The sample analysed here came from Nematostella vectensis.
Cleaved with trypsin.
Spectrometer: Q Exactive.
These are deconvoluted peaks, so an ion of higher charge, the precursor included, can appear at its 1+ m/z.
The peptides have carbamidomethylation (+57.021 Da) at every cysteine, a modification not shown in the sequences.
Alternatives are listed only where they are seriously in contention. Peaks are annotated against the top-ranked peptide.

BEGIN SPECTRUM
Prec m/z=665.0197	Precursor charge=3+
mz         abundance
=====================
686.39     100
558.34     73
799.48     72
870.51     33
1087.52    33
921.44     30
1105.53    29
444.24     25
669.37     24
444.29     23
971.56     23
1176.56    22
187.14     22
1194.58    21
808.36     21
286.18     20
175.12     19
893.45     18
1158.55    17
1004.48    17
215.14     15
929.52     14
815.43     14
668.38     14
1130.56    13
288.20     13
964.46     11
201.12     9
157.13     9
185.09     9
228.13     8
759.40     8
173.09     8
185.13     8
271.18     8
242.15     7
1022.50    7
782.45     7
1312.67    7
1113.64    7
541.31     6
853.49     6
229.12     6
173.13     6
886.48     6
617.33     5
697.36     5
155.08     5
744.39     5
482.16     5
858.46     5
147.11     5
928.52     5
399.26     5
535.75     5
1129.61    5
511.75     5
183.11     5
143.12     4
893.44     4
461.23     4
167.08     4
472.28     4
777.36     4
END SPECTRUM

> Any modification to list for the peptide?
No modifications to list.

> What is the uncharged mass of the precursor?
The calculation (m/z − 1.00728) × 3 returns 1992.037 Da.

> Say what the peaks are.
y1 175.12 | y2 288.20 | y4 444.29 | y5 558.34 | y6 686.39 | y7 799.48 | y8 870.51 | y9 971.56 | b3 228.13 | b8 808.36 | b9 921.44 | b9++ 461.23 | b10 1022.50 | b10++ 511.75 | b12 1194.58 | y2-NH3 271.18 | y5-NH3 541.31 | y6-NH3 669.37 | y7-NH3 782.45 | y8-NH3 853.49 | b10-H2O 1004.48 | b11-H2O 1105.53 | b12-H2O 1176.56 | a9 893.45 | internal TA-H2O 155.08 | internal AL-CO 157.13 | internal TA 173.09 | internal AL 185.13 | internal LT-CO 187.14 | internal DL-CO 201.12 | internal LT 215.14 | internal DL 229.12 | internal LQ 242.15 | internal TAL 286.18 | internal NHDD 482.16

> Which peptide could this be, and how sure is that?
GGLVNHDDLTTALQNGVIR
Confidence: very high, 99%
Could also be: n/a

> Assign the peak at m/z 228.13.
m/z 228.13 represents b3, namely the first 3 residues (GGL), charge 1+.

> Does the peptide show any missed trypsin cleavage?
The peptide contains none.

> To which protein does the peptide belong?
Uncharacterized protein (NEMVEDRAFT_v1g174268, A7STU0), residues 251 to 269 (shared; other genes: 3).